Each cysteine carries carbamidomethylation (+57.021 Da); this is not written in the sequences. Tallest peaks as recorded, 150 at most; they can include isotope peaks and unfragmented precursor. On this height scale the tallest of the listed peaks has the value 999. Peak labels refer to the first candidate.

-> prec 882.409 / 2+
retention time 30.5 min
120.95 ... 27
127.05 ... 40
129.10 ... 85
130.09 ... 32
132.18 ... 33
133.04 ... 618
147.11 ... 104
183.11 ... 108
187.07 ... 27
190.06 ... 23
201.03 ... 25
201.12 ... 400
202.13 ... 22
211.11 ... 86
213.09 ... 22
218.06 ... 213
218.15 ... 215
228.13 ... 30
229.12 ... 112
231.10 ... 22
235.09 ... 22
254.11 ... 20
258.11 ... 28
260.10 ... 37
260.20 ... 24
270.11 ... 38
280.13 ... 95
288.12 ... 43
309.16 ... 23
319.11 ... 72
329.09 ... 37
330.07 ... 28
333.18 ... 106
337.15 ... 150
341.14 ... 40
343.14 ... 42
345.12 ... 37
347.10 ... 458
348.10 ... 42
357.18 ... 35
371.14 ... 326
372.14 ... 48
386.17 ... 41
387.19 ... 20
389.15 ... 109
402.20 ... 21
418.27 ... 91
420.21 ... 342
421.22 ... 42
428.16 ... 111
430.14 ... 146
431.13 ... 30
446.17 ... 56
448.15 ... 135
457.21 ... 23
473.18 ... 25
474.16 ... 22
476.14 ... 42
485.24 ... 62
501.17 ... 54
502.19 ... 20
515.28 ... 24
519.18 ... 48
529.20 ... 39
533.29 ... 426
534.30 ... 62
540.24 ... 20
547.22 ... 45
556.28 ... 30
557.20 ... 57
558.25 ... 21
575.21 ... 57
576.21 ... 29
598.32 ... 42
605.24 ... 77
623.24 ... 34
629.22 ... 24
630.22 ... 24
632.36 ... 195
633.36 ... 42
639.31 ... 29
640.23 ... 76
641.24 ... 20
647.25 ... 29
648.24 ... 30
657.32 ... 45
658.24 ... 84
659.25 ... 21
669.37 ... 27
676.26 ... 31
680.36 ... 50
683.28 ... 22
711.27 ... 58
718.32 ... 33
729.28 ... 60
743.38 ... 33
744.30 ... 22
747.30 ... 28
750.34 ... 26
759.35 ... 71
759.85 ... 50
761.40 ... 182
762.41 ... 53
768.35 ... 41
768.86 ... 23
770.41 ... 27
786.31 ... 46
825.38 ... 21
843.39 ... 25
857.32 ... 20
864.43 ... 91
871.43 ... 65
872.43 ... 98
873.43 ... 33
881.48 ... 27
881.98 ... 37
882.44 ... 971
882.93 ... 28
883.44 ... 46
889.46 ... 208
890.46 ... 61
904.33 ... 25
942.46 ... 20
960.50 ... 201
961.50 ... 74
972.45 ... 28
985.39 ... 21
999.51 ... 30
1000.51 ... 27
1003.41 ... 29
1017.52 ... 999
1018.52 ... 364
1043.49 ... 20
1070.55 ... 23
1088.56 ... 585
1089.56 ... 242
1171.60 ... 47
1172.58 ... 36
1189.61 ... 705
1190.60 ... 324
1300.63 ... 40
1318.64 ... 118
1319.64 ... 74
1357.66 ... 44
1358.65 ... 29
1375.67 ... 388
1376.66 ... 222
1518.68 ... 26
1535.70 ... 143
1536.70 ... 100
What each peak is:
* 147.11 = y1
* 218.15 = y2
* 333.18 = y3
* 420.21 = y4
* 533.29 = y5
* 632.36 = y6
* 761.40 = y7
* 889.46 = y8
* 960.50 = y9
* 1017.52 = y10
* 1088.56 = y11
* 1189.61 = y12
* 1318.64 = y13
* 1375.67 = y14
* 1535.70 = y15
* 768.35 = y15²⁺
* 229.12 = b2
* 389.15 = b3
* 446.17 = b4
* 575.21 = b5
* 676.26 = b6
* 747.30 = b7
* 1003.41 = b10
* 129.10 = y1-H2O
* 130.09 = y1-NH3
* 402.20 = y4-H2O
* 515.28 = y5-H2O
* 872.43 = y8-NH3
* 999.51 = y10-H2O
* 1070.55 = y11-H2O
* 1171.60 = y12-H2O
* 1172.58 = y12-NH3
* 1300.63 = y13-H2O
* 1357.66 = y14-H2O
* 1518.68 = y15-NH3
* 759.35 = y15-H2O²⁺
* 211.11 = b2-H2O
* 371.14 = b3-H2O
* 428.16 = b4-H2O
* 557.20 = b5-H2O
* 658.24 = b6-H2O
* 729.28 = b7-H2O
* 786.31 = b8-H2O
* 201.12 = a2
* 547.22 = a5
* 187.07 = int. GE
* 190.06 = int. CG-CO
* 213.09 = int. ET-H2O
* 218.06 = int. CG
* 231.10 = int. ET
* 258.11 = int. QE
* 260.10 = int. VC
* 270.11 = int. GET-H2O
* 288.12 = int. GET
* 329.09 = int. CGE-H2O
* 347.10 = int. CGE
* 357.18 = int. QEV
* 386.17 = int. GAQE
* 387.19 = int. LSDA
* 448.15 = int. CGET
* 133.04 = imm C(cam)
* 202.13 = a2+i
* 348.10 = int. CGE+i
* 372.14 = b3-H2O+i
* 421.22 = y4+i
* 534.30 = y5+i
* 633.36 = y6+i
* 659.25 = b6-H2O+i
* 759.85 = y15-H2O²⁺+i
* 762.41 = y7+i
* 873.43 = y8-NH3+i
* 890.46 = y8+i
* 961.50 = y9+i
* 1000.51 = y10-H2O+i
* 1018.52 = y10+i
* 1089.56 = y11+i
* 1190.60 = y12+i
* 1319.64 = y13+i
* 1376.66 = y14+i
* 1536.70 = y15+i
Match: EVCGETAGAQEVLSDAK 99%
Modifications: only the fixed ones | Formula: C71H118N20O30S | Calculated mass: 1762.8043 Da | Matched intensity: 74% | Cleavages seen: 15 of 16 | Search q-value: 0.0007 | Observed mass: 1762.803 Da

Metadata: Protease for the digest: trypsin. Spectra from Q Exactive HF, fragmentation method HCD.